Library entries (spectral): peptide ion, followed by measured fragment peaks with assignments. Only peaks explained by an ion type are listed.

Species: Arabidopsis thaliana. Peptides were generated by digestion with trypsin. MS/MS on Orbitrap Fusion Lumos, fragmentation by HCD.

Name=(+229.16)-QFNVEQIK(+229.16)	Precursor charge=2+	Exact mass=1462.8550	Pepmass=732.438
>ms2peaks
(230.170, 999) (tag ion)
(330.234, 144) (a1)
(358.229, 505) (b1)
(376.276, 770) (y1)
(489.361, 276) (y2)
(505.298, 181) (b2)
(617.418, 217) (y3)
(619.340, 355) (b3)
(690.414, 118) (a4)
(718.409, 224) (b4)
(723.922, 407) (precursor-NH3^2)
(746.461, 292) (y4)
(845.528, 132) (y5)
(847.451, 292) (b5)
(959.571, 166) (y6)
(975.510, 375) (b6)
(1088.593, 217) (b7)
(1106.635, 342) (y7)
END
Estimated confidence: 99%